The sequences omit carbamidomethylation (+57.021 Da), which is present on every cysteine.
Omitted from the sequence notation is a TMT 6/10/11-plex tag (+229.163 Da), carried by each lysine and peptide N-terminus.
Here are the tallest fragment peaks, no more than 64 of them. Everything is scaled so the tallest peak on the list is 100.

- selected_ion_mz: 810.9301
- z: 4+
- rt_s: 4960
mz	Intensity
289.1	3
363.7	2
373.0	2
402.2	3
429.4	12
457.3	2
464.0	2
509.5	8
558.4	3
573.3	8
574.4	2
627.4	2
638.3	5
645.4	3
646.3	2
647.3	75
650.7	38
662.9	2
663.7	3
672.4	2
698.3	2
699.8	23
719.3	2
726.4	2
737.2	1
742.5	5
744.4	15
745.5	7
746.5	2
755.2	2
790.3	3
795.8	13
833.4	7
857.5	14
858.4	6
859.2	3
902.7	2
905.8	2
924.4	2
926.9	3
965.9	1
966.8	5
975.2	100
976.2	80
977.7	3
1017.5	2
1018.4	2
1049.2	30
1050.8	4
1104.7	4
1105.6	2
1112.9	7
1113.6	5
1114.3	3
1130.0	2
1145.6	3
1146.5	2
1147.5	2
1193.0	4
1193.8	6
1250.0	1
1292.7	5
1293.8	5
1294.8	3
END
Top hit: NITSVLCQFPSQQIANILDSHAATLNR
Certainty: confident, 99%
Other candidates: none
Modifications: only the fixed ones | Formula: C137[13C]4H231N40[15N]O44S | Calculated monoisotopic mass: 3239.6924 Da | Precursor error: -0.3 ppm | Bond coverage: 9 of 26 | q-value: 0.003 | Organism: Homo sapiens | Observed mass: 3239.691 Da | Order taken from the database: N1-I2, S4-V5, C7-Q8, P10-I14, A15-T24, N26-R27
Labelled peaks: y2 289.1, y3 402.2, a2 or b6^2 429.4, b2 457.3, b3 558.4, b9^2 647.3, y18^3 650.7, y13^2 698.3, y19^3 699.8, b5-H2O 726.4, b5 744.4, b5 13C 745.5, y21^3 795.8, b6 857.5, b6 13C 858.4, y18^2 975.2, b8 1145.6, b8 13C 1146.5, b9 1292.7

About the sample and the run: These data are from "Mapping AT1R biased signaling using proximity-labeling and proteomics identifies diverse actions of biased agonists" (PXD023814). The specimen is from Homo sapiens. The study maps proteins near the angiotensin II type 1 receptor (AT1R) after stimulation with six ligands of different bias (full agonist, partial agonist, G protein-biased and beta-arrestin-biased agonists) at 90 s, 10 min and 60 min, using APEX peroxidase proximity labeling in receptor-overexpressing cells. Biotinylated proteins were enriched and quantified by multiplexed TMT proteomics, with four independent experiments per time point. Sample details: material: cells (streptavidin-enriched proximity-labeled proteins); genotype: doxycycline-inducible AT1R-APEX overexpression; extract: biotin-streptavidin enrichment; method: TMT multiplexed labeling, Orbitrap. Digestion: trypsin. The experiment used CID for fragmentation. MS2 resolution: low (0.5 m/z tolerance).